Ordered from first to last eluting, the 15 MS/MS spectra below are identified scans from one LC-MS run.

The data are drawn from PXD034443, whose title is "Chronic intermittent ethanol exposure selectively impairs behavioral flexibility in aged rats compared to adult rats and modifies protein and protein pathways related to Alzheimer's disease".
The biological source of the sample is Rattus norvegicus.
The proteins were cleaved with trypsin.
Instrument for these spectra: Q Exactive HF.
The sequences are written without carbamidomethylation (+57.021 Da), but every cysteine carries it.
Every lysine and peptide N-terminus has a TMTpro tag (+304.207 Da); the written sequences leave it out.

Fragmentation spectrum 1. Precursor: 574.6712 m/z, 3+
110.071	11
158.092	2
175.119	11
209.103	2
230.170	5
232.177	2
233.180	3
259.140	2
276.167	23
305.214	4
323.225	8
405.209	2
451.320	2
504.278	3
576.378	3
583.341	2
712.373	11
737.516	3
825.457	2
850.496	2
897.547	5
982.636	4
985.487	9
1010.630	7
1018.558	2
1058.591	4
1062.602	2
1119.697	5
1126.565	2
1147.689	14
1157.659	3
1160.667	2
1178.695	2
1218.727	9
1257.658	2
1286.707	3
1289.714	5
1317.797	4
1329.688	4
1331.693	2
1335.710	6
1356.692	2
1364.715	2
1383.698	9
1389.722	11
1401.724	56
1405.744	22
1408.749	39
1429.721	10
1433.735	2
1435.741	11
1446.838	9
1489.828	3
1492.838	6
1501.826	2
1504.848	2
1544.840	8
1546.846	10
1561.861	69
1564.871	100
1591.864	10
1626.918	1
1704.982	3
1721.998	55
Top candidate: KCIHAVETR - 99%
Calculated monoisotopic mass: 1720.9904 Da; Explained intensity: 30%; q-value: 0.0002; Protein match: Rho GTPase-activating protein 26 (Arhgap26, A0A8I6APL5)
Identified fragments: y1 at 175.119, y2 at 276.167, y3 at 405.209, y4 at 504.278, y6 at 712.373, y7 at 825.457, y8 at 985.487, b1 at 737.516, b2 at 897.547, b3 at 1010.630, b4 at 1147.689, b5 at 1218.727, b6 at 1317.797, b7 at 1446.838, y1-NH3 at 158.092, y2-NH3 at 259.140, a3 at 982.636, a4 at 1119.697, prec at 1721.998, imm H at 110.071, intact tag at 305.214

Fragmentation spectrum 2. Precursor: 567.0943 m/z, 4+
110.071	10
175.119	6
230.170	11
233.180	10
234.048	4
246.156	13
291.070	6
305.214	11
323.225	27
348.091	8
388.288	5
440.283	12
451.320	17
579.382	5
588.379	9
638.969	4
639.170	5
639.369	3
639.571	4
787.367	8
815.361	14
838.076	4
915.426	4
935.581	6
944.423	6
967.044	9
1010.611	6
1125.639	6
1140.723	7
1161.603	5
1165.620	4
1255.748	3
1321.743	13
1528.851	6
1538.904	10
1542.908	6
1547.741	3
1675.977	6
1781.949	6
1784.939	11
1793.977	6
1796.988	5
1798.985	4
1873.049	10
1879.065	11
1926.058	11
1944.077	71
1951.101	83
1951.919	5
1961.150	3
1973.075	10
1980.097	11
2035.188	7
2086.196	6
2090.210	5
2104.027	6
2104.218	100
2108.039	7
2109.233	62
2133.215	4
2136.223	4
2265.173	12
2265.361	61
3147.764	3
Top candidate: KGTDDKEQK - 90%
Calculated monoisotopic mass: 2264.3482 Da; Explained intensity: 15%; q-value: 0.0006
Identified fragments: y1 at 451.320, y2 at 579.382, y4 at 1140.723, y5 at 1255.748, y8 at 1528.851, b4 at 1010.611, b5 at 1125.639, prec at 2265.361, intact tag at 305.214

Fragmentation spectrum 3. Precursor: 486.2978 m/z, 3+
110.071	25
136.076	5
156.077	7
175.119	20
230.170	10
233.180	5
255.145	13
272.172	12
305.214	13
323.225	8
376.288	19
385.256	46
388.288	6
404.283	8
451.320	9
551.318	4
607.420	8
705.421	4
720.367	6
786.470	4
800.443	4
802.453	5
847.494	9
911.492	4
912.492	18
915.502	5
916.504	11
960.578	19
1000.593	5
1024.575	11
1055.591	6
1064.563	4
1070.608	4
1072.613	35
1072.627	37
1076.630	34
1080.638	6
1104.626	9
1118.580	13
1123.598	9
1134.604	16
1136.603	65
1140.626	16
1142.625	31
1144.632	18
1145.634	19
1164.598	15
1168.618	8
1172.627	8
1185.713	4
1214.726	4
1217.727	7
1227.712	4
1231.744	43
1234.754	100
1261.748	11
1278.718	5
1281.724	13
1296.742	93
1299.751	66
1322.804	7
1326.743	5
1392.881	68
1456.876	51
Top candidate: KYGDIPR - 90%
Calculated monoisotopic mass: 1455.8695 Da; Explained intensity: 18%; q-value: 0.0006; Protein match: U6 snRNA-associated Sm-like protein LSm1 (Lsm1, A0ABK0LWE5)
Identified fragments: y1 at 175.119, y2 at 272.172, y3 at 385.256, y6 at 720.367, b4 at 1072.627, b5 at 1185.713, y2-NH3 at 255.145, prec at 1456.876, imm Y at 136.076, intact tag at 305.214

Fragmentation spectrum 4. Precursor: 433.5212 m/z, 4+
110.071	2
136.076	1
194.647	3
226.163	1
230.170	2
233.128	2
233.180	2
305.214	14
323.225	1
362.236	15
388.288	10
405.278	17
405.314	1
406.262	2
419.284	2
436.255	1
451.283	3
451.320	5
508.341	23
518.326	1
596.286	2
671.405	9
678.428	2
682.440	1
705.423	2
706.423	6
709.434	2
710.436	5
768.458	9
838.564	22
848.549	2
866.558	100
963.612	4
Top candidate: EKPPYGK - 99%
Calculated monoisotopic mass: 1730.0548 Da; Explained intensity: 70%; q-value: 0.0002; Protein match: Solute carrier family 24 member 4 (Slc24a4, A0A0G2K3S9)
Identified fragments: y1 at 451.320, y1^2 at 226.163, y2 at 508.341, y3 at 671.405, y4 at 768.458, b2 at 866.558, b3 at 963.612, b2-H2O at 848.549, a1 at 406.262, a2 at 838.564, imm Y at 136.076, intact tag at 305.214

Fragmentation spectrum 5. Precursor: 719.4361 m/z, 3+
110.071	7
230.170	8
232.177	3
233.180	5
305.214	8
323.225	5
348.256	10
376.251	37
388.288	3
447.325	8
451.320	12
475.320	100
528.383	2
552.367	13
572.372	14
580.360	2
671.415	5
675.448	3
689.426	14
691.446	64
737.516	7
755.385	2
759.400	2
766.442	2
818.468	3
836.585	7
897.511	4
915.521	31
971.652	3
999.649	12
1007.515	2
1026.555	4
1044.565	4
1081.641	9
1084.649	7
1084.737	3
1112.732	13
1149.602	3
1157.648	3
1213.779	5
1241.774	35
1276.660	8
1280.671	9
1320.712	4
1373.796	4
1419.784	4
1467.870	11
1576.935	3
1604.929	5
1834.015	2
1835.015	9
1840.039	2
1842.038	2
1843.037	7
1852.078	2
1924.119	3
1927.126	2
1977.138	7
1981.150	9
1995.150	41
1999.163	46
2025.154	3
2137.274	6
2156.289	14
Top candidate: KVYLEPEHTK - 99%
Calculated monoisotopic mass: 2155.2823 Da; Explained intensity: 34%; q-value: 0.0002
Identified fragments: y1 at 451.320, y2 at 552.367, y3 at 689.426, y4 at 818.468, y5 at 915.521, y6 at 1044.565, y7 at 1157.648, y8 at 1320.712, y9 at 1419.784, b1 at 737.516, b2 at 836.585, b3 at 999.649, b4 at 1112.732, b5 at 1241.774, b7 at 1467.870, b8 at 1604.929, y3-H2O at 671.415, y5-H2O at 897.511, y6-H2O at 1026.555, a3 at 971.652, a4 at 1084.737, a5 at 1213.779, a8 at 1576.935, prec at 2156.289, imm H at 110.071, intact tag at 305.214

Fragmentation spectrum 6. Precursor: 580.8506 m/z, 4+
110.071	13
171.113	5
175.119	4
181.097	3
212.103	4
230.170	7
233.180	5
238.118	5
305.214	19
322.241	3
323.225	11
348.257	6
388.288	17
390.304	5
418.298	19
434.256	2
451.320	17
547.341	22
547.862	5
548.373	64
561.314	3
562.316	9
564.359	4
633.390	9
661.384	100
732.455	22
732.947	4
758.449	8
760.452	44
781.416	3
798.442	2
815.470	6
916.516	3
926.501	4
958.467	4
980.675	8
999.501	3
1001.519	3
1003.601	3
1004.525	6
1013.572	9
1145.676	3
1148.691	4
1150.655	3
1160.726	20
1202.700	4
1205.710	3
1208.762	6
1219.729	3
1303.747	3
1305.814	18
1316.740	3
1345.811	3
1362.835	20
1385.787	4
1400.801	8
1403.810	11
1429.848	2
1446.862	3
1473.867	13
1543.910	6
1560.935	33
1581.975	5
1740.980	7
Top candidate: IENVPTGPNNKPK - 99%
Calculated monoisotopic mass: 2319.3732 Da; Explained intensity: 64%; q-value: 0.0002; Protein match: Peptidyl-prolyl cis-trans isomerase (Ppih, A6JZN2)
Identified fragments: y1 at 451.320, y2 at 548.373, y3 at 980.675, y4^2 at 547.862, y5 at 1208.762, y6 at 1305.814, y7 at 1362.835, y9 at 1560.935, b1 at 418.298, b2 at 547.341, b3 at 661.384, b4 at 760.452, y7-NH3 at 1345.811, y8-NH3 at 1446.862, y9-NH3 at 1543.910, a1 at 390.304, a3 at 633.390, a4 at 732.455, int(PN) at 212.103, int(PNNK) at 758.449, intact tag at 305.214

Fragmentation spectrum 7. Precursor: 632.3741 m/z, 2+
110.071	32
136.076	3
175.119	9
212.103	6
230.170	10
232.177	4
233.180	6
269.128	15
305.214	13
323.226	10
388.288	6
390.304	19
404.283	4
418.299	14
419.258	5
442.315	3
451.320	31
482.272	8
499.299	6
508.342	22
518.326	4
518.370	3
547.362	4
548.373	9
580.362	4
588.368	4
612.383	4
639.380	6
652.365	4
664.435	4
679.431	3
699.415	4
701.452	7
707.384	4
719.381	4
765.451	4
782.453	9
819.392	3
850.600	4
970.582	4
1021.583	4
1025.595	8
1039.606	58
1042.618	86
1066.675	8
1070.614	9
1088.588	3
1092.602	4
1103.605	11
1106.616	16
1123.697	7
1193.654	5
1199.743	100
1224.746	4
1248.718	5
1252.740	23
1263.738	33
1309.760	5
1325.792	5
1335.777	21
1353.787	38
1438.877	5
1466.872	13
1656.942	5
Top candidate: IM[Oxidation]SIPNLR - 85%; LM[Oxidation]SLPNIR - 5%
These differ only by I and L, which have the same mass.
Calculated monoisotopic mass: 1262.7341 Da; Explained intensity: 17%; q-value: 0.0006
Identified fragments for the leading candidate: y1 at 175.119, y4 at 499.299, y5 at 612.383, y6 at 699.415, b1 at 418.299, b3 at 652.365, b4 at 765.451, y4-NH3 at 482.272, y7-CH4SO at 782.453, b3-CH4SO at 588.368, b4-CH4SO at 701.452, a1 at 390.304, prec at 1263.738, intact tag at 305.214

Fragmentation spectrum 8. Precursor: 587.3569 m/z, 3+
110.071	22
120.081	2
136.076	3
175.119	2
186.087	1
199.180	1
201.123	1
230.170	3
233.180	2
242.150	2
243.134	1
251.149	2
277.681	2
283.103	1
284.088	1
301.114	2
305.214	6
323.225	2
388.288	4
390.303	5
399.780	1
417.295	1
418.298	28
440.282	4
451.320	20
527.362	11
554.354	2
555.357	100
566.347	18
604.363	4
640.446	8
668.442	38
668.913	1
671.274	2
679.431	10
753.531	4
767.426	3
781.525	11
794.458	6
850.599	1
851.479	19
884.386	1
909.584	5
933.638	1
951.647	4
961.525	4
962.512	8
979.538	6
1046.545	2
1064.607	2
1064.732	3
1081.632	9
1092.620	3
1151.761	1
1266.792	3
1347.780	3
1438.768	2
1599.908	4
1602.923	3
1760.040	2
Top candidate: IHLLQGDLDK - 99%
Calculated monoisotopic mass: 1759.0489 Da; Explained intensity: 82%; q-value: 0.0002; Protein match: BBSome complex member BBS4 (Bbs4, A0A8I6AHB5)
Identified fragments: y1 at 451.320, y2 at 566.347, y3 at 679.431, y4 at 794.458, y5 at 851.479, y6 at 979.538, y7 at 1092.620, b1 at 418.298, b2 at 555.357, b3 at 668.442, b4 at 781.525, b5 at 909.584, b7 at 1081.632, y6-H2O at 961.525, y6-NH3 at 962.512, b7-NH3 at 1064.607, a1 at 390.303, a2 at 527.362, a3 at 640.446, a4 at 753.531, int(QG) at 186.087, int(LQ) at 242.150, int(HL) at 251.149, int(QGD) at 301.114, imm H at 110.071, intact tag at 305.214

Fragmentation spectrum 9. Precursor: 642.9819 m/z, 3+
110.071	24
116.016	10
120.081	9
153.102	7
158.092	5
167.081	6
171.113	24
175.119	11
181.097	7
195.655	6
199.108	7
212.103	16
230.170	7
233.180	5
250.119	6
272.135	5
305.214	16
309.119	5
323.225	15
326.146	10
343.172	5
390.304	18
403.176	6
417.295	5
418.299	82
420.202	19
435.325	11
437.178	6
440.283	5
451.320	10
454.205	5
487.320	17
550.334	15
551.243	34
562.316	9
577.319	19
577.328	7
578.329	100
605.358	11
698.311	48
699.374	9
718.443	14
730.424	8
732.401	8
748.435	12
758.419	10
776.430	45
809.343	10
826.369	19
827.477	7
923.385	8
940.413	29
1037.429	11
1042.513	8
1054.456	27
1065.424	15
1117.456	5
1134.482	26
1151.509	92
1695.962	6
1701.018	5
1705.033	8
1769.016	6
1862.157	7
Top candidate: ICPTPNNQFMMGGR - 99%
Calculated monoisotopic mass: 1925.9235 Da; Explained intensity: 71%; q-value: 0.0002; Protein match: Ras GTPase-activating protein 1 (Rasa1, P50904)
Identified fragments: y1 at 175.119, y4 at 420.202, y5 at 551.243, y6 at 698.311, y7 at 826.369, y8 at 940.413, y9 at 1054.456, y10 at 1151.509, b1 at 418.299, b2 at 578.329, b4 at 776.430, y1-NH3 at 158.092, y3-NH3 at 272.135, y4-NH3 at 403.176, y7-NH3 at 809.343, y8-NH3 at 923.385, y9-NH3 at 1037.429, y10-NH3 at 1134.482, b4-H2O at 758.419, a1 at 390.304, a2 at 550.334, a4 at 748.435, int(PT-CO) at 171.113, int(PT-H2O) at 181.097, int(PT) at 199.108, int(PN) at 212.103, int(PNN) at 326.146, int(PNNQ) at 454.205, imm F at 120.081, intact tag at 305.214

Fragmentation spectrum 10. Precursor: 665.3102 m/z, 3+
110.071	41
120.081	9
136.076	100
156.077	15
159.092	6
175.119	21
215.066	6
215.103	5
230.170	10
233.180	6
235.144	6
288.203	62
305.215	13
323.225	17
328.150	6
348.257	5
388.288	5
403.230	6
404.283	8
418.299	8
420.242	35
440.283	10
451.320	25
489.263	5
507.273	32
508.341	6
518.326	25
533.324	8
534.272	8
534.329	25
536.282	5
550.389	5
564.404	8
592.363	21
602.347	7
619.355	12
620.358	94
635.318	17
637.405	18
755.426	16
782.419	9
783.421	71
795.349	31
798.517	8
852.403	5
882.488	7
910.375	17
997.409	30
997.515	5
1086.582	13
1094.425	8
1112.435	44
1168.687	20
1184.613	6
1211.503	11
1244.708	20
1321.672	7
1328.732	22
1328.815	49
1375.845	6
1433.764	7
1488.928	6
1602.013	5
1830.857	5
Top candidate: DSLYVDSDCTMDIR - 99%
Calculated monoisotopic mass: 1992.9093 Da; Explained intensity: 58%; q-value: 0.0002; Protein match: Profilin-2 (Pfn2, Q9EPC6)
Identified fragments: y1 at 175.119, y2 at 288.203, y3 at 403.230, y4 at 534.272, y5 at 635.318, y6 at 795.349, y7 at 910.375, y8 at 997.409, y9 at 1112.435, y10 at 1211.503, b1 at 420.242, b2 at 507.273, b3 at 620.358, b4 at 783.421, b5 at 882.488, b6 at 997.515, y9-H2O at 1094.425, b2-H2O at 489.263, b3-H2O at 602.347, a3 at 592.363, a4 at 755.426, int(VD) at 215.103, imm Y at 136.076, intact tag at 305.215

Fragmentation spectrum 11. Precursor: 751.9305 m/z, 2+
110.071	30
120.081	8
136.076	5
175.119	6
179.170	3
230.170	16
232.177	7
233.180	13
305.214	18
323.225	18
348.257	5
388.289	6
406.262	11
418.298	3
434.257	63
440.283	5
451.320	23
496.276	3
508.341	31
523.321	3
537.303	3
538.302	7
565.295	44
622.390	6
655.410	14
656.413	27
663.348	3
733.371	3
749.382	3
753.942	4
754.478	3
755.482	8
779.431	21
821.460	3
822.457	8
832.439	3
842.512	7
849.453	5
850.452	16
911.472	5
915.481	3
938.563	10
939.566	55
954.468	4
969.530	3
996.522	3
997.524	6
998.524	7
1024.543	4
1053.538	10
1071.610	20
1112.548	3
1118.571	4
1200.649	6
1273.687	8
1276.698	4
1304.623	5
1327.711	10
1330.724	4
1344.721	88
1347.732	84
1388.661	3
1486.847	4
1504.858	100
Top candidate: EMPSVFGK - 99%
Calculated monoisotopic mass: 1501.8460 Da; Explained intensity: 25%; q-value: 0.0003
Identified fragments: y1 at 451.320, y2 at 508.341, y3 at 655.410, y4 at 754.478, y6 at 938.563, b1 at 434.257, b2 at 565.295, b4 at 749.382, a1 at 406.262, a2 at 537.303, imm F at 120.081, intact tag at 305.214

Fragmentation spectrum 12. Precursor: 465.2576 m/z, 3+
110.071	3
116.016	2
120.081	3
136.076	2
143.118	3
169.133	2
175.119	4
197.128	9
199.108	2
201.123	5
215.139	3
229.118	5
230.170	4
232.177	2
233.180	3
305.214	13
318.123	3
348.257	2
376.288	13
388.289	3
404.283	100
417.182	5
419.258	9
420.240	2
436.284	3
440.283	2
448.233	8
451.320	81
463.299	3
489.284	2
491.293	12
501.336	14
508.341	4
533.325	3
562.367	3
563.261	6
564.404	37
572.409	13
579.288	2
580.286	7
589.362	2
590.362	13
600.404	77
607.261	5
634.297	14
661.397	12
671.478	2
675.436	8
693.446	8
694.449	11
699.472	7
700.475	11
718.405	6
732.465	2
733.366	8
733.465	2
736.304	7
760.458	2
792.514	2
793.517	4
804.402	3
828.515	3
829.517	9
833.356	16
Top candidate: WVAVADICR - 90%
Calculated monoisotopic mass: 1392.7508 Da; Explained intensity: 16%; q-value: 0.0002
Identified fragments: y1 at 175.119, y3 at 448.233, y4 at 563.261, y5 at 634.297, y6 at 733.366, y7 at 804.402, b1 at 491.293, b2 at 590.362, b3 at 661.397, y2-NH3 at 318.123, a1 at 463.299, a2 at 562.367, intact tag at 305.214
Probably mixed in: VPVVEIK/3 at m/z 464.64, with y1 at 451.320, b2 at 501.336, y2 at 564.404, b3 at 600.404, y3 at 693.446, b4 at 699.472, y4 at 792.514, b5 at 828.515

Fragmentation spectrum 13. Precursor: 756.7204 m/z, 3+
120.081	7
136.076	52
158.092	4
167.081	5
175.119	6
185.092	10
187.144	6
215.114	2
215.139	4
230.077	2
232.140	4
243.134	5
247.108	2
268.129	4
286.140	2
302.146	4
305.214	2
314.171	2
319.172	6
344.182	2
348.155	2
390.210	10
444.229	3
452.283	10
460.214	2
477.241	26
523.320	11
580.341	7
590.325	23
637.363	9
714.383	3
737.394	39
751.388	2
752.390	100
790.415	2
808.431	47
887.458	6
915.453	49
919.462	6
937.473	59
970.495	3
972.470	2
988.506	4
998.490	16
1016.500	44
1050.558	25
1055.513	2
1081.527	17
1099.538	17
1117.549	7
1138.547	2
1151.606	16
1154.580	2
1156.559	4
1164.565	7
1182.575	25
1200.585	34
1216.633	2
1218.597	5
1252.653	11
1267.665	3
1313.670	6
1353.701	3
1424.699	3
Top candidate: FAGGDYTTTLEAFISASGR - 99%
Calculated monoisotopic mass: 2267.1395 Da; Explained intensity: 87%; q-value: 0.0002; Protein match: Bifunctional glutamate/proline--tRNA ligase (Eprs1, A0A8I6GJ92)
Identified fragments: y1 at 175.119, y2 at 232.140, y3 at 319.172, y4 at 390.210, y5 at 477.241, y6 at 590.325, y7 at 737.394, y8 at 808.431, y9 at 937.473, y10 at 1050.558, y11 at 1151.606, y12 at 1252.653, y13 at 1353.701, b1 at 452.283, b2 at 523.320, b3 at 580.341, b4 at 637.363, b5 at 752.390, b6 at 915.453, b7 at 1016.500, b8 at 1117.549, b9 at 1218.597, y1-NH3 at 158.092, y2-NH3 at 215.114, y3-NH3 at 302.146, y5-NH3 at 460.214, y8-H2O at 790.415, y9-H2O at 919.462, b7-H2O at 998.490, b8-H2O at 1099.538, b9-H2O at 1200.585, b10-H2O at 1313.670, a6 at 887.458, a7 at 988.506, int(TL-CO) at 187.144, int(TL) at 215.139, int(GGD) at 230.077, int(LE) at 243.134, int(LEA) at 314.171, int(TLE) at 344.182, int(EAF) at 348.155, imm F at 120.081, imm Y at 136.076, intact tag at 305.214

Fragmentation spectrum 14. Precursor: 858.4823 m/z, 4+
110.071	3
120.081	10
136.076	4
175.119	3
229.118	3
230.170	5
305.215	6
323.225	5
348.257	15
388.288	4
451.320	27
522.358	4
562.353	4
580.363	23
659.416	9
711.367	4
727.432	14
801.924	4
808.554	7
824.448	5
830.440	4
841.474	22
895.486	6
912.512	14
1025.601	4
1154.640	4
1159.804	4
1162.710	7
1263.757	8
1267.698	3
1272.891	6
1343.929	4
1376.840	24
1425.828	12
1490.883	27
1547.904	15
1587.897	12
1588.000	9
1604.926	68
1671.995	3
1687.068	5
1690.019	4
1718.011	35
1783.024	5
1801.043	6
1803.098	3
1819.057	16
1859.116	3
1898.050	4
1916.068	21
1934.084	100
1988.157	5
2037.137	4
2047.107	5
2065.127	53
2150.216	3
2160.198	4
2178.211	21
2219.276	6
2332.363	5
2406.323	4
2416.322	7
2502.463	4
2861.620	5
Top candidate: KAPQETLNGGITDMLVELANFEK - 99%
Calculated monoisotopic mass: 3429.8999 Da; Explained intensity: 79%; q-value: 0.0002; Protein match: DNA polymerase beta (Polb, P06766)
Identified fragments: y1 at 451.320, y2 at 580.363, y3 at 727.432, y4 at 841.474, y5 at 912.512, y6 at 1025.601, y7 at 1154.640, b2 at 808.554, b5 at 1162.710, b6 at 1263.757, b7 at 1376.840, b8 at 1490.883, b9 at 1547.904, b10 at 1604.926, b11 at 1718.011, b12 at 1819.057, b13 at 1934.084, b14 at 2065.127, b15 at 2178.211, b17 at 2406.323, y2-H2O at 562.353, y4-NH3 at 824.448, y5-NH3 at 895.486, b10-NH3 at 1587.897, b12-H2O at 1801.043, b13-H2O at 1916.068, b14-H2O at 2047.107, b15-H2O at 2160.198, a11 at 1690.019, a14 at 2037.137, a15 at 2150.216, int(VE) at 229.118, imm F at 120.081, intact tag at 305.215

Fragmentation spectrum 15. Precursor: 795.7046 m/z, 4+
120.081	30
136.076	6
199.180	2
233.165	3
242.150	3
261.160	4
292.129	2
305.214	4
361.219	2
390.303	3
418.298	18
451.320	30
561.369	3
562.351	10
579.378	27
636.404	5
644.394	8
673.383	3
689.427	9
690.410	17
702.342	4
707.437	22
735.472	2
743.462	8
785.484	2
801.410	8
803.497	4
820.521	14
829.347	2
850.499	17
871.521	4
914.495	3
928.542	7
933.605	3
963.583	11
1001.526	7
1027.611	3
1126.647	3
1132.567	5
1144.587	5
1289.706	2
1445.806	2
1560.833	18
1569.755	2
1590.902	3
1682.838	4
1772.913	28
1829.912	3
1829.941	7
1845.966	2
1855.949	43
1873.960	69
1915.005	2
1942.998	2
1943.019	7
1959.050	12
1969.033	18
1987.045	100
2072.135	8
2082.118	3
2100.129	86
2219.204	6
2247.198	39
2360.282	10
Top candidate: LPEVQGVFDRDPDTLLFLLQQK - 99%
Calculated monoisotopic mass: 3178.7887 Da; Explained intensity: 85%; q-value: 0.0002
Identified fragments: y1 at 451.320, y2 at 579.378, y3 at 707.437, y4 at 820.521, y5 at 933.605, b1 at 418.298, b3 at 644.394, b4 at 743.462, b5 at 871.521, b6 at 928.542, b7 at 1027.611, b9 at 1289.706, b10 at 1445.806, b11 at 1560.833, b13 at 1772.913, b14 at 1873.960, b15 at 1987.045, b16 at 2100.129, b17 at 2247.198, b18 at 2360.282, y2-H2O at 561.369, y2-NH3 at 562.351, y3-H2O at 689.427, y3-NH3 at 690.410, y4-NH3 at 803.497, b14-H2O at 1855.949, b15-H2O at 1969.033, b16-H2O at 2082.118, a1 at 390.303, a14 at 1845.966, a15 at 1959.050, a16 at 2072.135, a17 at 2219.204, int(LF-CO) at 233.165, int(LQ) at 242.150, int(LF) at 261.160, imm F at 120.081, intact tag at 305.214